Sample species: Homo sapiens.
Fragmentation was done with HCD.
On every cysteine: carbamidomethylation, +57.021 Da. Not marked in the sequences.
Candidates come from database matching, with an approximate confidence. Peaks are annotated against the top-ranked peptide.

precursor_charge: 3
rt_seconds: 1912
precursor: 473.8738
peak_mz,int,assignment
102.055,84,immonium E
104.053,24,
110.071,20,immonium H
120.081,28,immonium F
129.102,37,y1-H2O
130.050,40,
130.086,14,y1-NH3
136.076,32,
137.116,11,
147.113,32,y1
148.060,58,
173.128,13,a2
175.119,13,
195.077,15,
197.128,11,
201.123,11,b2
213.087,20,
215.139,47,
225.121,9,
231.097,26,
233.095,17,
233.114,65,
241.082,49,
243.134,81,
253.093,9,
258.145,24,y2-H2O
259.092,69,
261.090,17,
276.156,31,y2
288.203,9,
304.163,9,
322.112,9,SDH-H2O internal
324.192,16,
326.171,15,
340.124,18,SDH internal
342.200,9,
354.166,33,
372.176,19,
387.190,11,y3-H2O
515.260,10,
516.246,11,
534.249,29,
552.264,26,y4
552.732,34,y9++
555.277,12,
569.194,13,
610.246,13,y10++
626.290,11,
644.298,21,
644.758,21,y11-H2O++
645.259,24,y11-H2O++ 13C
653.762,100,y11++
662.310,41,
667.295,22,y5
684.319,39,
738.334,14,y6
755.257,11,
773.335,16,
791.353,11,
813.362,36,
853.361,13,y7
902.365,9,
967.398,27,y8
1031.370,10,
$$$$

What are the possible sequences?
ISDHNDADFEEK
Estimated confidence: 0.99

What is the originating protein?
Ubiquitin-associated protein 2-like (UBAP2L, Q14157), residues 42 to 53.